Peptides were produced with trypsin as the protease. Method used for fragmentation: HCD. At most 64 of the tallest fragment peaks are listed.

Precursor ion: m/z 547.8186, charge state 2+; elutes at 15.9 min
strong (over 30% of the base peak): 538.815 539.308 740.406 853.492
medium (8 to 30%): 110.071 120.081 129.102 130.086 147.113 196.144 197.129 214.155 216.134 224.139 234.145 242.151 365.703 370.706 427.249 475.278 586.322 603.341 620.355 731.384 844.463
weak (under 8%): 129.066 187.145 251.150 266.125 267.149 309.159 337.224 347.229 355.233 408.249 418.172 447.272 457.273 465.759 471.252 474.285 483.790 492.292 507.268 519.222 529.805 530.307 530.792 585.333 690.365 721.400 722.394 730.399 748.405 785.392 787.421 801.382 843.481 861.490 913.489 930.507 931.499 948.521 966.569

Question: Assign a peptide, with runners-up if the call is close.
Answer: QLIHQQLSK
Est. probability: 0.99
Not ruled out: none

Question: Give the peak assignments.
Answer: H immonium 110.071, y1-18 129.102, y1-17 130.086, y1 147.113, a2 214.155, y2-18 216.134, b2-18 224.139, y2 234.145, b2 242.151, internal-IH 251.150, internal-HQ 266.125, b3-18 337.224, y3 347.229, b3 355.233, b6-18^2+ 365.703, y6^2+ 370.706, y7^2+ 427.249, y4-18 457.273, b8-18^2+ 465.759, b4-18 474.285, y4 475.278, y8^2+ 483.790, b4 492.292, internal-IHQQ 507.268, precursor-18^2+ 538.815, precursor-17^2+ 539.308, y5-18 585.333, y5-17 586.322, y5 603.341, b5 620.355, y6-18 722.394, b6-18 730.399, b6-17 731.384, y6 740.406, b6 748.405, b7-18 843.481, b7-17 844.463, y7 853.492, b7 861.490, b8-18 930.507, b8-17 931.499, b8 948.521, y8 966.569

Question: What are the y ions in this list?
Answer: y1, y2, y3, y4, y5, y6, y7 and y8.

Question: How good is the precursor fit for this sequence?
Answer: Compared with the calculated m/z (547.8195), the error amounts to -1.6 ppm.

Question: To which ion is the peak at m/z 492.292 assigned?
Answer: m/z 492.292: b4, the first 4 residues (QLIH), charge 1+.

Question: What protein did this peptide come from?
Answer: Centrosomal protein of 76 kDa (CEP76, Q8TAP6, Homo sapiens), residues 13 to 21; the same sequence is also encoded elsewhere (other genes: 1).